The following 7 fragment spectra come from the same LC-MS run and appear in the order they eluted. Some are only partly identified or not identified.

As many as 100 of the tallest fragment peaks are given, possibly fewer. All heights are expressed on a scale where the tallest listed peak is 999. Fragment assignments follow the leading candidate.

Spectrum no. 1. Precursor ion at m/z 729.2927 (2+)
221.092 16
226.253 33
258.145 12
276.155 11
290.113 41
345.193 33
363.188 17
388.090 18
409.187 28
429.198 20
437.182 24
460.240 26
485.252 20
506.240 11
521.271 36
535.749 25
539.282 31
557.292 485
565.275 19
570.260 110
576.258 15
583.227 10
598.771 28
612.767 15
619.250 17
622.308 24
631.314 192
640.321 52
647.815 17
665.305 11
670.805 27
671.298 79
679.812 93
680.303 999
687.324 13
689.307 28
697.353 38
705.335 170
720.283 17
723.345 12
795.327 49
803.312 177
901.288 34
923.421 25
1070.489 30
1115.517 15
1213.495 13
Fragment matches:
276.155 y2
363.188 y3
460.240 y4
557.292 y5
795.327 y7
923.421 y8
1070.489 y9
535.749 y9 2+
619.250 y10 2+
221.092 b2
388.090 b3
901.288 b7
258.145 y2-H2O
539.282 y5-H2O
697.353 y7-H3PO4
570.260 y10-H3PO4 2+
598.771 y11-H3PO4 2+
290.113 b3-H3PO4
437.182 b4-H3PO4
565.275 b5-H3PO4
803.312 b7-H3PO4
1213.495 b11-H3PO4
680.303 p-H3PO4 2+
Rank 1: YGS(+79.97)FKGT(+79.97)PPSEK (99%)
Calculated monoisotopic mass: 1456.5677 Da | Backbone bonds with an ion: 8 of 11

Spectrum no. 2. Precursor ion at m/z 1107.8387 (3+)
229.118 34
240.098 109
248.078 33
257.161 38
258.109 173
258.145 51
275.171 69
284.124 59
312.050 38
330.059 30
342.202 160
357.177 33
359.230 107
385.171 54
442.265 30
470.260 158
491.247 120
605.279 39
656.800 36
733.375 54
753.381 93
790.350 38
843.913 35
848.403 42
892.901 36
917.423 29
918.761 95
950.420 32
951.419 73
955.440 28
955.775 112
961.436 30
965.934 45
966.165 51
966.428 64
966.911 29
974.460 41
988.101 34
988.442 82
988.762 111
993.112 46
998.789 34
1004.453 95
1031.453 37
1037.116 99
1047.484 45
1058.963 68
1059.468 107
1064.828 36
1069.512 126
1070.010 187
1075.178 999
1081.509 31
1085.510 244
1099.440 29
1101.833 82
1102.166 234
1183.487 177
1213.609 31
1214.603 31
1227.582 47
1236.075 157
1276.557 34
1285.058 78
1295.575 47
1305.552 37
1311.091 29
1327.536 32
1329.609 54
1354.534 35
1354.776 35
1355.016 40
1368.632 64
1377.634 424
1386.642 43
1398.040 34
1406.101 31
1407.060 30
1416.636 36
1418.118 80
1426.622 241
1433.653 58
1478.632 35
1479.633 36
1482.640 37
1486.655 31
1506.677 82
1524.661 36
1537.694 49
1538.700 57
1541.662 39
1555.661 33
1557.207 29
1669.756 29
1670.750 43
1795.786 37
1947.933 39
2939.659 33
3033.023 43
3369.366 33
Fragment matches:
275.171 y2
491.247 y4
733.375 y6
848.403 y7
1183.487 y10
892.901 y15 2+
950.420 y16 2+
1285.058 y22 2+
1426.622 y25 2+
1037.116 y27 3+
342.202 b3
470.260 b4
753.381 b7
1537.694 b14
1795.786 b16
1070.010 b19 2+
257.161 y2-H2O
258.145 y2-NH3
917.423 y8-H3PO4
1085.510 y10-H3PO4
1213.609 y11-H3PO4
843.913 y15-H3PO4 2+
1236.075 y22-H3PO4 2+
1276.557 y22-NH3 2+
1377.634 y25-H3PO4 2+
1418.118 y25-NH3 2+
442.265 a4
1075.178 p-H3PO4 3+
1101.833 p-H2O 3+
1102.166 p-NH3 3+
229.118 VE internal
240.098 EQ-H2O internal
258.109 EQ internal
284.124 PGE internal
357.177 VEQ internal
1214.603 y11-H3PO4 M+1
1538.700 b14 M+1
Rank 1: LVEQPGEPAKEDEDEESKKPAS(+79.97)DEISEQK (99%)
Calculated monoisotopic mass: 3320.4821 Da | Backbone bonds with an ion: 12 of 28

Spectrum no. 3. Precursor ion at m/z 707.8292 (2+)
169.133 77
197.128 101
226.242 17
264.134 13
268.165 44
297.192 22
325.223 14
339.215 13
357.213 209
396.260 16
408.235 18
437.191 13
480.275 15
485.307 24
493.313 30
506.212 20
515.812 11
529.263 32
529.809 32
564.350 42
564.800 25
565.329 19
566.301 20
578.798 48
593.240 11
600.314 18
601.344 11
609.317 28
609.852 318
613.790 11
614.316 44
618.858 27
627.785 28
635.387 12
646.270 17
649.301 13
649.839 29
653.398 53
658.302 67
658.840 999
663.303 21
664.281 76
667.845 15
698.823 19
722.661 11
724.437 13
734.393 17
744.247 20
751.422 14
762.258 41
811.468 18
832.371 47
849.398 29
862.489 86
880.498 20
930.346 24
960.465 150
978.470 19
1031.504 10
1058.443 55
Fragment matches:
357.213 y4
485.307 y5
653.398 y7
724.437 y8
811.468 y9
978.470 y10
437.191 b3
762.258 b6
930.346 b8
1058.443 b9
627.785 b11 2+
663.303 b12 2+
339.215 b3-H3PO4
506.212 b4-H3PO4
593.240 b5-H3PO4
664.281 b6-H3PO4
744.247 b6-H2O
832.371 b8-H3PO4
960.465 b9-H3PO4
529.263 b10-H3PO4 2+
578.798 b11-H3PO4 2+
614.316 b12-H3PO4 2+
658.840 p-H3PO4 2+
698.823 p-H2O 2+
169.133 PV-CO internal
197.128 PV internal
268.165 PVA internal
297.192 PAK internal
325.223 KPV internal
396.260 AKPV internal
493.313 PAKPV internal
564.350 PAKPVA internal
Rank 1: S(+79.97)RLS(+79.97)SAPAKPVAA (98%)
Calculated monoisotopic mass: 1413.6418 Da | Backbone bonds with an ion: 8 of 12

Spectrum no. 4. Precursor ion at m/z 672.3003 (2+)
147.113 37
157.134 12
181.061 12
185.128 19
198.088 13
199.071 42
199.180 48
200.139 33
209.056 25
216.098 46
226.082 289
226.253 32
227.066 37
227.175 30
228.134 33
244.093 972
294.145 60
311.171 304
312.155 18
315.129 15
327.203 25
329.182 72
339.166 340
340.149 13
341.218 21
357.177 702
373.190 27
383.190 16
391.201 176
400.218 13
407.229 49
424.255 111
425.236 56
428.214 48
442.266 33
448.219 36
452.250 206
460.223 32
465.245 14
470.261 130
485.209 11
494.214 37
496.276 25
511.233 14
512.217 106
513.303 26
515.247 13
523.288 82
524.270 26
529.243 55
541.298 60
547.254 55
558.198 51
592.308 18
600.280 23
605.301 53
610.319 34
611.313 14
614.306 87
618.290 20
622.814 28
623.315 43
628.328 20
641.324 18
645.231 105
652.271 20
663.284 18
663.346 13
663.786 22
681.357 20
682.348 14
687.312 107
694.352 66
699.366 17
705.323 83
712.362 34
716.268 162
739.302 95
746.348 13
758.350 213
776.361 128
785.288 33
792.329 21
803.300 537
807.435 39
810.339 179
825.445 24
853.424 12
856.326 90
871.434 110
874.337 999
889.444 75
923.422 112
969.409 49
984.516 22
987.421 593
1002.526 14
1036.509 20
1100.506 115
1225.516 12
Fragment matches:
147.113 y1
294.145 y2
391.201 y3
558.198 y4
645.231 y5
716.268 y6
803.300 y7
874.337 y8
987.421 y9
494.214 y9 2+
1100.506 y10
244.093 b2
357.177 b3
470.261 b4
541.298 b5
628.328 b6
699.366 b7
327.203 y3-CH4SO
373.190 y3-H2O
460.223 y4-H3PO4
547.254 y5-H3PO4
618.290 y6-H3PO4
652.271 y6-CH4SO
705.323 y7-H3PO4
739.302 y7-CH4SO
785.288 y7-H2O
776.361 y8-H3PO4
810.339 y8-CH4SO
856.326 y8-H2O
889.444 y9-H3PO4
923.422 y9-CH4SO
969.409 y9-H2O
485.209 y9-H2O 2+
1002.526 y10-H3PO4
1036.509 y10-CH4SO
226.082 b2-H2O
227.066 b2-NH3
339.166 b3-H2O
340.149 b3-NH3
452.250 b4-H2O
523.288 b5-H2O
524.270 b5-NH3
610.319 b6-H2O
681.357 b7-H2O
216.098 a2
329.182 a3
442.266 a4
513.303 a5
623.315 p-H3PO4 2+
663.786 p-NH3 2+
157.134 IA-CO internal
185.128 IA internal
199.180 II-CO internal
200.139 NI-CO internal
227.175 II internal
228.134 NI internal
341.218 NII internal
Rank 1: ENIIASASS(+79.97)PM(+15.99)K (98%)
Calculated monoisotopic mass: 1342.5840 Da | Backbone bonds with an ion: 10 of 11

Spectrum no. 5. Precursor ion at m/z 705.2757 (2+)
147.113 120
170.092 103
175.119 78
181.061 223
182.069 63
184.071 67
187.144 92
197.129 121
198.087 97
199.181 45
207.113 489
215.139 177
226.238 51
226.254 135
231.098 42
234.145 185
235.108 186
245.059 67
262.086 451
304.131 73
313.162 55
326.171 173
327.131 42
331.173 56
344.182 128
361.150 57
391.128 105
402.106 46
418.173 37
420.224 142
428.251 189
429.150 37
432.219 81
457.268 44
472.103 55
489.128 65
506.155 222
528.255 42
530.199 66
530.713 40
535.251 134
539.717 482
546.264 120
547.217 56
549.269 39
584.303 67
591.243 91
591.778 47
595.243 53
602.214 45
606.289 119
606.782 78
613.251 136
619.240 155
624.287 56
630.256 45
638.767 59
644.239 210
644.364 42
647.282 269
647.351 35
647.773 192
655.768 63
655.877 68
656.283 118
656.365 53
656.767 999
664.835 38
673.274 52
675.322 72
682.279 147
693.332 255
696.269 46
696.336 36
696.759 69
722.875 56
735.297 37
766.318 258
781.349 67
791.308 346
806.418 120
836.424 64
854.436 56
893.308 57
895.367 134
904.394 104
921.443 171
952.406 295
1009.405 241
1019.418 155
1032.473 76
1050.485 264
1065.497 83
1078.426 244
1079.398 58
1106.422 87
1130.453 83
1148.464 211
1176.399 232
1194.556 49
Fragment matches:
175.119 y1
429.150 y3
530.199 y4
644.239 y5
791.308 y6
904.394 y7
1019.418 y8
1148.464 y9
262.086 b2
391.128 b3
506.155 b4
619.240 b5
331.173 y3-H3PO4
432.219 y4-H3PO4
546.264 y5-H3PO4
693.332 y6-H3PO4
806.418 y7-H3PO4
921.443 y8-H3PO4
1050.485 y9-H3PO4
1130.453 y9-H2O
198.087 b2-CH4SO
245.059 b2-NH3
327.131 b3-CH4SO
489.128 b4-NH3
602.214 b5-NH3
591.243 a5
656.283 p-H3PO4 2+
673.274 p-CH4SO 2+
696.269 p-H2O 2+
696.759 p-NH3 2+
Rank 1: NM(+15.99)EDIFNTSS(+79.97)R (60%); NM(+15.99)EDIFNTS(+79.97)SR (35%)
Too few site-determining ions to place the modification firmly.

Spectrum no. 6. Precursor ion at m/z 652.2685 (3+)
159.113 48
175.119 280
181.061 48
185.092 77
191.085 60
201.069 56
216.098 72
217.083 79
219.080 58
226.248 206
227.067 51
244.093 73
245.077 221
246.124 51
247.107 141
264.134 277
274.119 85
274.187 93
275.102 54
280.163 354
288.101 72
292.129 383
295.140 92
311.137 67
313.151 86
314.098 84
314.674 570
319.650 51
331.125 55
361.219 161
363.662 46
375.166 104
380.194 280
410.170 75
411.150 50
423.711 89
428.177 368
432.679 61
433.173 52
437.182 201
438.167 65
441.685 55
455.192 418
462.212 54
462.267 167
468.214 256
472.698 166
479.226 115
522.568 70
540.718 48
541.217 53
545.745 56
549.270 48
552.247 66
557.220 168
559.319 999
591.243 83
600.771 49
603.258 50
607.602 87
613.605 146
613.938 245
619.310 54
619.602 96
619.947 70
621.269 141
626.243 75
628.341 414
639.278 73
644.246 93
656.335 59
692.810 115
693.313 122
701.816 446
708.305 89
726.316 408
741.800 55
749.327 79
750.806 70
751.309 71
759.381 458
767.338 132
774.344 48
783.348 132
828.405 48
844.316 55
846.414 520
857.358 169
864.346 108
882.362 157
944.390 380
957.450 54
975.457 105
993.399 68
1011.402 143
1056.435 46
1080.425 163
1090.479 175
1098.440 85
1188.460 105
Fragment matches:
175.119 y1
274.187 y2
361.219 y3
462.267 y4
559.319 y5
280.163 y5 2+
726.316 y6
363.662 y6 2+
857.358 y7
944.390 y8
472.698 y8 2+
1188.460 y10
750.806 y13 2+
292.129 b2
455.192 b3
552.247 b4
639.278 b5
767.338 b6
882.362 b7
1011.402 b8
1098.440 b9
628.341 y6-H3PO4
708.305 y6-H2O
314.674 y6-H3PO4 2+
759.381 y7-H3PO4
380.194 y7-H3PO4 2+
846.414 y8-H3PO4
423.711 y8-H3PO4 2+
975.457 y9-H3PO4
1090.479 y10-H3PO4
545.745 y10-H3PO4 2+
701.816 y13-H3PO4 2+
741.800 y13-H2O 2+
783.348 y14-H3PO4 2+
274.119 b2-H2O
275.102 b2-NH3
437.182 b3-H2O
438.167 b3-NH3
621.269 b5-H2O
749.327 b6-H2O
864.346 b7-H2O
993.399 b8-H2O
1080.425 b9-H2O
264.134 a2
619.602 p-H3PO4 3+
185.092 PS internal
191.085 SM-CO internal
201.069 SM-H2O internal
216.098 SQ internal
217.083 ES internal
219.080 SM internal
227.067 DE-H2O internal
244.093 QD internal
245.077 DE internal
295.140 PSQ-H2O internal
313.151 PSQ internal
331.125 SQD internal
428.177 PSQD internal
557.220 PSQDE internal
751.309 y13 2+ M+1
Rank 1: QYYPSQDESMS(+79.97)PTSVR (99%)
Calculated monoisotopic mass: 1953.7816 Da | Backbone bonds with an ion: 14 of 15

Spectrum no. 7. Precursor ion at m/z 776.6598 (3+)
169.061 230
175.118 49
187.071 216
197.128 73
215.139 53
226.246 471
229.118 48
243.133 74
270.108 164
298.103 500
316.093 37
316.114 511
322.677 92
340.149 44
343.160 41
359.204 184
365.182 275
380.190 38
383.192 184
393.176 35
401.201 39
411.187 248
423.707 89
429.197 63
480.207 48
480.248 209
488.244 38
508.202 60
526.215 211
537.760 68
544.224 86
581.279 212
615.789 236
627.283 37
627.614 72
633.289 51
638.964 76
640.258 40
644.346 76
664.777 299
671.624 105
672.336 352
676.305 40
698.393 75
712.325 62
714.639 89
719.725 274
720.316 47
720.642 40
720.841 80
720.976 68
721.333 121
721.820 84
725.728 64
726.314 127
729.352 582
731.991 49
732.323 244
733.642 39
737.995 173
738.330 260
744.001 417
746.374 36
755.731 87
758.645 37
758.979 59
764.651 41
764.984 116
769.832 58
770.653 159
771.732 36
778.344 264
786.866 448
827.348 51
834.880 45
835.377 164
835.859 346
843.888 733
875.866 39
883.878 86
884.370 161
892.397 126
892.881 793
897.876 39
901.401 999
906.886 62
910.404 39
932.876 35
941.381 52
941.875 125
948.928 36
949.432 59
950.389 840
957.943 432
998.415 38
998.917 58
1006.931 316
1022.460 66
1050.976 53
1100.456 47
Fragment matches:
175.118 y1
359.204 y3
488.244 y4
644.346 y5
322.677 y5 2+
380.190 y6 2+
423.707 y7 2+
480.248 y8 2+
537.760 y9 2+
581.279 y10 2+
664.777 y11 2+
778.344 y13 2+
835.859 y14 2+
892.881 y15 2+
950.389 y16 2+
1006.931 y17 2+
671.624 y17 3+
714.639 y18 3+
733.642 y19 3+
187.071 b2
316.114 b3
429.197 b4
544.224 b5
615.789 y11-H3PO4 2+
672.336 y12-H3PO4 2+
729.352 y13-H3PO4 2+
769.832 y13-NH3 2+
786.866 y14-H3PO4 2+
827.348 y14-NH3 2+
843.888 y15-H3PO4 2+
883.878 y15-H2O 2+
884.370 y15-NH3 2+
901.401 y16-H3PO4 2+
941.381 y16-H2O 2+
941.875 y16-NH3 2+
957.943 y17-H3PO4 2+
998.415 y17-NH3 2+
1022.460 y18-H3PO4 2+
1050.976 y19-H3PO4 2+
169.061 b2-H2O
298.103 b3-H2O
411.187 b4-H2O
526.215 b5-H2O
640.258 b6-H2O
401.201 a4
744.001 p-H3PO4 3+
770.653 p-H2O 3+
215.139 EL-CO internal
229.118 LD internal
243.133 EL internal
343.160 LDN internal
998.917 y17-NH3 2+ M+1
Rank 1: EGELDNDNLS(+79.97)SDLSDREPSR (95%)
Calculated monoisotopic mass: 2326.9551 Da | Backbone bonds with an ion: 17 of 19

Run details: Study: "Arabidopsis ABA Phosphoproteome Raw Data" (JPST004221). The sample under study is from Arabidopsis thaliana. Proteolysis: trypsin. Acquired on Q Exactive with HCD.